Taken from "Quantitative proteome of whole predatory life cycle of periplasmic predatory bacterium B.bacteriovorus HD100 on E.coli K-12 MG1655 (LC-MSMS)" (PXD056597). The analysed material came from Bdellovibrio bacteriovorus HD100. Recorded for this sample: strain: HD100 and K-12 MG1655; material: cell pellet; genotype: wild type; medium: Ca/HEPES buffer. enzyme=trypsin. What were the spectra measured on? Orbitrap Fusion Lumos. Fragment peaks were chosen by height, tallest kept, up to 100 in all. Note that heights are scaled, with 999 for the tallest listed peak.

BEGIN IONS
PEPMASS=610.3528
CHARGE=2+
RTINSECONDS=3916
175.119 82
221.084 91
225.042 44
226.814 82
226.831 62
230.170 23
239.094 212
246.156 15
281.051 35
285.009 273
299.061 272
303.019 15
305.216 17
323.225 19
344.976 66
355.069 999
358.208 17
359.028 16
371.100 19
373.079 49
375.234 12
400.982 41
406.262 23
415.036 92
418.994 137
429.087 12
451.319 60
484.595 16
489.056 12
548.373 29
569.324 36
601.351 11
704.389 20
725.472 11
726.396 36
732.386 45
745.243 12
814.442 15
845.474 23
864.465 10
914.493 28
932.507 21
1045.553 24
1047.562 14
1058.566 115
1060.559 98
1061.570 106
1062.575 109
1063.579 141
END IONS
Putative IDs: {"[+304.2071]-TYYLSLR": "highly likely"}
Mods: a TMTpro tag on the N-terminus
Theoretical neutral mass: 1218.6933 Da
Precursor mass error: -1.9 ppm
Taxon: Bdellovibrio bacteriovorus
Observed mass: 1218.691 Da
Marked peaks: 175.119 y1 | 732.386 b3 | 569.324 b2 | 914.493 b5-H2O | 406.262 b1 | 845.474 b4 | 932.507 b5 | 704.389 a3 | 305.216 cleaved tag | 358.208 y3-NH3 | 814.442 y6 | 375.234 y3 | 601.351 precursor-H2O 2+